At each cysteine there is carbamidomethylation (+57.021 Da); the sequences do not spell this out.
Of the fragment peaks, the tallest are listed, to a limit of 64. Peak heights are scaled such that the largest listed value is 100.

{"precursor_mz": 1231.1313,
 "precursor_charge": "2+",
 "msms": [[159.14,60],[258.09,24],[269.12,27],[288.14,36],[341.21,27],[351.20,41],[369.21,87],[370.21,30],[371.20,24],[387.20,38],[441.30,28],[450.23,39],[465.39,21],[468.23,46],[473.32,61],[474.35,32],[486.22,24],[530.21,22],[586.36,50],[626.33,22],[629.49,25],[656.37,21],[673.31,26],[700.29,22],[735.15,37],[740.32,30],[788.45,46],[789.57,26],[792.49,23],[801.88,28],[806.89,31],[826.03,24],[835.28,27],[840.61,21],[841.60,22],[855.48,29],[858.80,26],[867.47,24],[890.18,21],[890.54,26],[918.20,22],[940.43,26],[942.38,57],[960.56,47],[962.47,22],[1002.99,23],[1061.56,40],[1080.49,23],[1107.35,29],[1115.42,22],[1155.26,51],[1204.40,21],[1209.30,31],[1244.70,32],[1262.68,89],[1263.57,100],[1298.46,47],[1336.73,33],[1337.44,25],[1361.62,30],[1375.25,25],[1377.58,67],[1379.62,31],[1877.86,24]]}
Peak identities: 473.32 y(4), 586.36 y(5), 788.45 y(7), 960.56 y(9), 1061.56 y(10), 1262.68 y(12), 1377.58 y(13), 288.14 b(3), 387.20 b(4), 486.22 b(5), 341.21 y(3)-18, 369.21 b(4)-18, 468.23 b(5)-18, 159.14 a(2), 370.21 b(4)-18 isotope, 789.57 y(7) isotope
Proposed peptide: SVTVVVNDGNVDSNTATTTINIAR (90%)
Modifications: none
Matched intensity: 35%
Bonds covered: 10 of 23
Protein: Hemolysin-type calcium-binding region (Tery_3470, Q10YW4)
Protein positions: 2733-2756
Measured neutral mass: 2460.248 Da
Residues the ladder does not order: S1-T3, V6-V11, S13-N14, A16-T17, N21-R24

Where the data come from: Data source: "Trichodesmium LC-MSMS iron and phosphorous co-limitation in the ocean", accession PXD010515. The sample originates from Trichodesmium erythraeum IMS101. Sample conditions: strain: IMS101. The proteins underwent trypsin digestion. Measured on Orbitrap Fusion. Fragment m/z values are accurate only to about 0.5.